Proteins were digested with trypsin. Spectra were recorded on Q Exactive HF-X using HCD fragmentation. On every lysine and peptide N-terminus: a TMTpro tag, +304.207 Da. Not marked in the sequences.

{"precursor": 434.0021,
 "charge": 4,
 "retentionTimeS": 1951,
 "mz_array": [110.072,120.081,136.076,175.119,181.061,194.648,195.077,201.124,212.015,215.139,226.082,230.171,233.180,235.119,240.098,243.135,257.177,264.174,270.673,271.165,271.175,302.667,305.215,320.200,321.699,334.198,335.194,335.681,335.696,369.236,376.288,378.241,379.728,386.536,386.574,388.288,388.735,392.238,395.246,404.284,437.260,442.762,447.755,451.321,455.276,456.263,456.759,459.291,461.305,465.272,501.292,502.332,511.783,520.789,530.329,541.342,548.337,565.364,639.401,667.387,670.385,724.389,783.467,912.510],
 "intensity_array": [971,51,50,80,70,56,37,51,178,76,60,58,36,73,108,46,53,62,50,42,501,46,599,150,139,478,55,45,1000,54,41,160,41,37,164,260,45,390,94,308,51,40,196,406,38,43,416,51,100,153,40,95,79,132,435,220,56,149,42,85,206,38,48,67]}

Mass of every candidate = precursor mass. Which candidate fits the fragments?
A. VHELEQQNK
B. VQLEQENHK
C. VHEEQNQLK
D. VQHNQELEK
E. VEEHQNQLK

Candidate A, VHELEQQNK.

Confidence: very strong, 99%
Fragment matches: y1 = 451.321, y2 = 565.364, b1 = 404.284, b2 = 541.342, b2^2 = 271.175, b3 = 670.385, b3^2 = 335.696, b4 = 783.467, b4^2 = 392.238, b5 = 912.510, b5^2 = 456.759, b6^2 = 520.789, y2-17 = 548.337, b5-18^2 = 447.755, b6-18^2 = 511.783, a1 = 376.288, internal EL-28 = 215.139, internal EL = 243.135, imm H = 110.072, tag ion = 305.215